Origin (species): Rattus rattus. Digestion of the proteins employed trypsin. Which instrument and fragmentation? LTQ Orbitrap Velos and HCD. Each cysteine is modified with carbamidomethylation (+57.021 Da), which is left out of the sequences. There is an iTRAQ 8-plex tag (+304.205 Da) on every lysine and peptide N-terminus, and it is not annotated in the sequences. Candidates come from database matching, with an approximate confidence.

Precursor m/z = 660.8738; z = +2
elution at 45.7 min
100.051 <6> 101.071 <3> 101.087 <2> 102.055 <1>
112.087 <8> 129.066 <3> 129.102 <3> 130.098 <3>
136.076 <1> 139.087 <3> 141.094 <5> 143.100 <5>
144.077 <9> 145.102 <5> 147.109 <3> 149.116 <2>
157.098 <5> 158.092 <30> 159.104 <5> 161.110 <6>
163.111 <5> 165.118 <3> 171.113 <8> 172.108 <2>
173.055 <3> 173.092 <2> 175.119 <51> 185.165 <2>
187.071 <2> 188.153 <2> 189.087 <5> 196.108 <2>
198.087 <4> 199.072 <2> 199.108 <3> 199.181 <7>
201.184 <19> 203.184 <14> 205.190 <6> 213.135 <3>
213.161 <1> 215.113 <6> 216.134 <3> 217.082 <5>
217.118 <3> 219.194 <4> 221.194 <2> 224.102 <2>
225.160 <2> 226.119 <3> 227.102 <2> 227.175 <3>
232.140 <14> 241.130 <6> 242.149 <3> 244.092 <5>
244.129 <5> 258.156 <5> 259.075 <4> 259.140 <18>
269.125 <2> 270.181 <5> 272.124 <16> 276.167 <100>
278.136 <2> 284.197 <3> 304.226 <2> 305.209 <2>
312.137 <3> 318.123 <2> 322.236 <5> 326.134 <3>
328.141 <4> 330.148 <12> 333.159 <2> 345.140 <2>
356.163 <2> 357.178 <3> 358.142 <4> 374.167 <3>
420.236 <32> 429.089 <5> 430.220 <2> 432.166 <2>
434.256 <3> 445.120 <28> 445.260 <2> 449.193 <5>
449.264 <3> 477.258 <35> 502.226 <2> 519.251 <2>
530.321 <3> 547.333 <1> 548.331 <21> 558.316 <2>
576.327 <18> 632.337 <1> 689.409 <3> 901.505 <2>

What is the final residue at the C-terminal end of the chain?
R, that is, arginine.

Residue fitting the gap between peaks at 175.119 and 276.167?
Peak-to-peak difference 101.048; matches threonine (T), residue mass 101.048.

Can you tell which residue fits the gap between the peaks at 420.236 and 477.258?
The residue matching the gap of 57.022 is glycine (G), residue mass 57.021.

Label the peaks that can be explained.
y1 +R (175.119), y2 +T (276.167), y5 +GAD (519.251), y6 +L (632.337), y9 +GVI (901.505), b1 +D (420.236), b2 +G (477.258), b3 +V (576.327), b4 +I (689.409), y1-NH3 (158.092), y2-H2O (258.156), y2-NH3 (259.140), y3-NH3 (374.167), y5-NH3 (502.226), b3-H2O (558.316), a2 (449.264), a3 (548.331), int GA-CO (101.071), int GA (129.066), int GV-CO (129.102), int GV (157.098), int LG (171.113), int VI-CO (185.165), int AD (187.071), int DT-CO (189.087), int DT-H2O (199.072), int IL-CO (199.181), int VI (213.161), int DT (217.082), int IL (227.175), int LGA (242.149), int GAD (244.092), int GVI (270.181), int ILG (284.197), int GADT (345.140), int LGAD (357.178), immonium R-NH3 (112.087), tag ion (305.209)

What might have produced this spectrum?
DGVILGADTR - high

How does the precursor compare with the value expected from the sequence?
The m/z calculates to 660.8749, so the error is -1.6 ppm.